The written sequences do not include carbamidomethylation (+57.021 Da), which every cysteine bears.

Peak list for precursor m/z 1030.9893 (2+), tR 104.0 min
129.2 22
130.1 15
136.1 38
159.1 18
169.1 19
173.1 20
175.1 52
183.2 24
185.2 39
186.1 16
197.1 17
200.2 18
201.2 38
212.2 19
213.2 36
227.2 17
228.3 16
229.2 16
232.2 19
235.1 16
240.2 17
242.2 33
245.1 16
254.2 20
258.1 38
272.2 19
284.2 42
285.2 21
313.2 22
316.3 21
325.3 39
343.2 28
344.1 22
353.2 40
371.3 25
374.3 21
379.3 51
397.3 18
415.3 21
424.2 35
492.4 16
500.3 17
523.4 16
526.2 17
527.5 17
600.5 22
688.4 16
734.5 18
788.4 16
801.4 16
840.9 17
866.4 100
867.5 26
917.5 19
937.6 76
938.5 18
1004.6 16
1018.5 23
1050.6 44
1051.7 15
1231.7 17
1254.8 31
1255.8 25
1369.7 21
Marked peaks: 136.1 [imm(Y)], 173.1 [a(2)], 175.1 [y(1)], 183.2 [b(2)-H2O], 201.2 [b(2)], 232.2 [y(2)], 240.2 [b(3)-H2O], 258.1 [b(3)], 371.3 [b(4)], 379.3 [y(3)], 424.2 [b(5)-H2O], 866.4 [y(8)], 867.5 [y(8) 13C], 937.6 [y(9)], 938.5 [y(9) 13C], 1050.6 [y(10)], 1051.7 [y(10) 13C], 1254.8 [y(12)], 1255.8 [y(12) 13C], 1369.7 [y(13)]
Match: EAGLAYSDGFIAPAGFDFGR
Certainty: 0.99
Formula: C95H133N23O29
Theoretical neutral mass: 2059.9640 Da
Explained intensity: 43%
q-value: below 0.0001
Protein match: SEC-C motif domain protein (MSMEI_1247, I7FFT2)
Precursor neutral mass: 2059.964 Da
Residues whose order the peaks leave open: E1-A2, A5-S7, G9-F10, P13-D17

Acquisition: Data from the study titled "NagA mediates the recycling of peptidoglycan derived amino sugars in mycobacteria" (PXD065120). The sample is from Mycolicibacterium smegmatis. Experimental condition: material: whole cells; medium: Middlebrook 7H9; time: mid-exponential phase (OD600 0.8); genotype: wild type. Digestion was done with trypsin. MS used: Orbitrap Fusion. The fragment scans are low resolution (about ±0.5 m/z).